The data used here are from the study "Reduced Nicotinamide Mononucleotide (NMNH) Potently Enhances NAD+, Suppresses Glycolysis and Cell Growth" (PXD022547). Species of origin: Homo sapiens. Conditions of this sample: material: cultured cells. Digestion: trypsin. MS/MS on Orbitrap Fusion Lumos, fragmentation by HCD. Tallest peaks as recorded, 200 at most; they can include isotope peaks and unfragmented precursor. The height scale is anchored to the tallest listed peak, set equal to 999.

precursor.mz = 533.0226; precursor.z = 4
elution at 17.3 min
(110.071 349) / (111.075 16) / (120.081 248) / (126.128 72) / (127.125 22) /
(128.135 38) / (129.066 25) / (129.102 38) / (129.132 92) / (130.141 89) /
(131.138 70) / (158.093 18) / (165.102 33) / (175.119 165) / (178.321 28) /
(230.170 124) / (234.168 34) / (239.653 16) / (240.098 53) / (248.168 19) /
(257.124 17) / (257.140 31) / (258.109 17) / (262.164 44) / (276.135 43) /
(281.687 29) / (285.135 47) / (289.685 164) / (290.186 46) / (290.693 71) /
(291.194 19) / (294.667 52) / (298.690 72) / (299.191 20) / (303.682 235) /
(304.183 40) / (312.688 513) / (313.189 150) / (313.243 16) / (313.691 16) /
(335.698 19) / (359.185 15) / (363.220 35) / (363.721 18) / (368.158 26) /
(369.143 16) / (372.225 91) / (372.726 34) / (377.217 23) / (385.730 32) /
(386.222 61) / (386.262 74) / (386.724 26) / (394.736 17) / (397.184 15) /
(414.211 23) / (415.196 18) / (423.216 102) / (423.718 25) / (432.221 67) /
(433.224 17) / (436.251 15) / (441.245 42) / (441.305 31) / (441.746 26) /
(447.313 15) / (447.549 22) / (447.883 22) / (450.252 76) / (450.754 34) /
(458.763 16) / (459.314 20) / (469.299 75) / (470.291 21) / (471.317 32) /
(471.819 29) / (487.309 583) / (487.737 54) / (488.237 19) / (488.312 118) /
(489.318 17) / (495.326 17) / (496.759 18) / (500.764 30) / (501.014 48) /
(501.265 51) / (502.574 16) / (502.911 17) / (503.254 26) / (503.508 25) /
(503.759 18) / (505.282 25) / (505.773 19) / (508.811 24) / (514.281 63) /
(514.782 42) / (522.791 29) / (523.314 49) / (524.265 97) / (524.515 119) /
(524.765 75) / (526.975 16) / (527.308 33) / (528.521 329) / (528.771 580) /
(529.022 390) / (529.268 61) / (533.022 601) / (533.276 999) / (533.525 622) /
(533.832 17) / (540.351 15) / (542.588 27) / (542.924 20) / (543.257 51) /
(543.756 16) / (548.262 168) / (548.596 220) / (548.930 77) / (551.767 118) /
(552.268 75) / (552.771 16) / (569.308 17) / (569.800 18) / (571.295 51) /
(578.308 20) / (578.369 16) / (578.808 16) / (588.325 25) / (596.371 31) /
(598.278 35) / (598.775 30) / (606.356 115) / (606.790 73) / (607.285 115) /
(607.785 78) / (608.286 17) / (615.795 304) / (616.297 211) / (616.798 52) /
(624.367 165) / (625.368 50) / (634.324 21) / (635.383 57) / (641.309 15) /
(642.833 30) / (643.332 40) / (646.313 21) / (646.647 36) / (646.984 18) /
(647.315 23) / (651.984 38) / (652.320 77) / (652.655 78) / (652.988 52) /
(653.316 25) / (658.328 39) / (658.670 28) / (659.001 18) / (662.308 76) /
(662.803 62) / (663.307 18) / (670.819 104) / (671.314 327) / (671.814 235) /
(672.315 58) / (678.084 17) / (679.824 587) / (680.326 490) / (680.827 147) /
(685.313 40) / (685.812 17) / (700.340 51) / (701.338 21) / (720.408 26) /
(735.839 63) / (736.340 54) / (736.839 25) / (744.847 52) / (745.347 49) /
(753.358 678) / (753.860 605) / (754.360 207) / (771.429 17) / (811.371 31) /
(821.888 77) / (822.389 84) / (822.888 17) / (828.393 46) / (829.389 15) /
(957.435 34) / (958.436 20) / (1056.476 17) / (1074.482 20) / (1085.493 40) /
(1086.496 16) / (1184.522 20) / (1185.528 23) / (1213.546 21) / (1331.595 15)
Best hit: EK[TMT6plex]HFQQQEQERQER (confidence 99%)
Molecular formula: C86[13C]4H142N29[15N]O30
Calculated mass: 2128.0613 Da
Intensity explained: 83%
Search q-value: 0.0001
From protein: MAP7 domain-containing protein 1 (MAP7D1, Q3KQU3)
Organism: Homo sapiens
Order not shown by the fragments: Q12-E13
Ion assignments: 533.28 [p^4+i]; 753.36 [y11^2]; 533.53 [p^4+2i]; 753.86 [y11^2+i]; 533.02 [p^4]; 679.82 [y10^2]; 487.31 [b2]; 528.77 [p-NH3^4]; 312.69 [b3^2]; 680.33 [y10^2+i]; 529.02 [p-NH3^4+i]; 110.07 [imm. H]; 528.52 [p-H2O^4]; 671.31 [y10-NH3^2]; 615.80 [y9^2]; 120.08 [imm. F]; 671.81 [y10-NH3^2+i]; 303.68 [b3-H2O^2]; 548.60 [y12^3+i]; 616.30 [y9^2+i]; 754.36 [y11^2+2i]; 548.26 [y12^3]; 175.12 [y1]; 624.37 [b3]; 313.19 [b3^2+i]; 680.83 [y10^2+2i]; 230.17 [intact tag]; 488.31 [b2+i]; 551.77 [y8^2]; 606.36 [b3-H2O]; 607.29 [y9-NH3^2]; 670.82 [y10-H2O^2]; 423.22 [y6^2]; 129.13 [reporter]; 130.14 [reporter]; 822.39 [y12^2+i]; 652.66 [b13^3+i]; 607.79 [y9-NH3^2+i]; 548.93 [y12^3+2i]; 821.89 [y12^2]; 652.32 [b13^3]; 450.25 [b5^2]; 552.27 [y8^2+i]; 469.30 [b2-H2O]; 606.79 [y9-H2O^2]; 126.13 [reporter]; 131.14 [reporter]; 432.22 [y3]; 514.28 [b6^2]; 386.22 [b4^2]; 529.27 [p-NH3^4+2i]; 672.32 [y10-NH3^2+2i]; 487.74 [y7^2]; 240.10 [int(QE-H2O)]; 294.67 [y4^2]; 744.85 [y11-NH3^2]; 616.80 [y9^2+2i]; 652.99 [b13^3+2i]; 501.27 [y13^4+2i]; 571.30 [y4-NH3]; 543.26 [y8-NH3^2]; 700.34 [y5-NH3]; 625.37 [b3+i]; 745.35 [y11-NH3^2+i]; 501.01 [y13^4+i]; 285.14 [int(HF)]; 828.39 [y6-NH3]; 276.14 [int(FQ)]; 514.78 [b6^2+i]; 441.25 [b5-H2O^2]; 1085.49 [y8-NH3]; 304.18 [b3-H2O^2+i]; 643.33 [b8^2+i]; 128.14 [reporter]; 957.44 [y7-NH3]; 450.75 [b5^2+i]; 596.37 [a3]; 257.14 [int(HF-CO)]; 642.83 [b8^2]; 500.76 [y13^4]; 441.75 [b5-H2O^2+i]; 386.72 [b4^2+i]; 423.72 [y6^2+i]; 588.33 [y4]; 377.22 [b4-H2O^2]; 414.21 [y3-H2O]; 127.13 [reporter]; 634.32 [b8-NH3^2]; 701.34 [y5-NH3+i]; 958.44 [y7-NH3+i]; 459.31 [a2]; 578.31 [b7^2]; 505.77 [b6-NH3^2]; 488.24 [y7^2+i]; 415.20 [y3-NH3]; 569.80 [b7-NH3^2]; 158.09 [y1-NH3]; 822.89 [y12^2+2i]; 495.33 [int(K[TMT6plex]H)]; 569.31 [b7-H2O^2]; 771.43 [b4]; 257.12 [int(QQ)]; 608.29 [y9-NH3^2+2i]; 258.11 [int(QE)]; 489.32 [b2+2i]; 433.22 [y3+i]; 502.91 [y11^3+i]; 578.81 [b7^2+i]; 1086.50 [y8-NH3+i]; 543.76 [y8-NH3^2+i]; 111.08 [imm. H+i]; 552.77 [y8^2+2i]; 502.57 [y11^3]; 313.69 [b3^2+2i]; 359.19 [y5^2]